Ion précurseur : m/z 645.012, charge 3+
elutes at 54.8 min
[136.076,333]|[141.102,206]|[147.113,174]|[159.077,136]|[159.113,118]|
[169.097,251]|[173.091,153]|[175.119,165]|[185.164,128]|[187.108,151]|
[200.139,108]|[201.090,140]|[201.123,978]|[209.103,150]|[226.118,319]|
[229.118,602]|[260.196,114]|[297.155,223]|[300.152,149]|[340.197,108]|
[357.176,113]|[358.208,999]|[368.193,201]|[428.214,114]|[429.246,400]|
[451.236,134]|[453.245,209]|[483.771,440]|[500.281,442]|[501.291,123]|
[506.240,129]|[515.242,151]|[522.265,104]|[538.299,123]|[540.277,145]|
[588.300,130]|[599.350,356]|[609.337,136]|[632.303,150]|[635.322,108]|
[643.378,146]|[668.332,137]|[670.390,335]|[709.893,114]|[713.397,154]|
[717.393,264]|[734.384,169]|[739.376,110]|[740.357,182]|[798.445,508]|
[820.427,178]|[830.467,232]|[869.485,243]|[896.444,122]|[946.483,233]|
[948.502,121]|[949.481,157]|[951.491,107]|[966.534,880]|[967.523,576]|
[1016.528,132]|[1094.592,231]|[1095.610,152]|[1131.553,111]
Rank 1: DLAGASPAGVGAPAGAAVAAPGGK
Certainty: very high, 99%
Mods: none; Calculated monoisotopic mass: 1932.0065 Da; Bonds covered: 17 of 23; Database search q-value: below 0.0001; Organism: Nasonia vitripennis; Residues whose order the peaks leave open: D1-L2, P7-G9, G15-A16, P21-G23
Fragment matches: [(358.208, "y4"), (201.123, "a2"), (966.534, "y12"), (229.118, "b2"), (798.445, "y10"), (500.281, "y6"), (483.771, "y12^2"), (429.246, "y5"), (599.350, "y7"), (670.390, "y8"), (226.118, "internal PAG"), (169.097, "internal PA"), (869.485, "y11"), (1094.592, "y14"), (297.155, "internal GAPA"), (453.245, "internal PAGVGA"), (141.102, "internal PA-CO"), (368.193, "internal PAGAA"), (740.357, "b9"), (147.113, "y1"), (949.481, "b12-H2O"), (515.242, "b6"), (187.108, "y2-NH3"), (300.152, "b3"), (159.077, "internal AS"), (896.444, "b11"), (709.893, "y18^2"), (428.214, "b5"), (357.176, "b4"), (340.197, "y4-H2O")]

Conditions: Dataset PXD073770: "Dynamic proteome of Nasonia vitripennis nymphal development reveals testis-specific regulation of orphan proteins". The biological source of the sample is Nasonia vitripennis. Proteins were subjected to digestion with trypsin. Measurements were performed with Q Exactive HF as the instrument.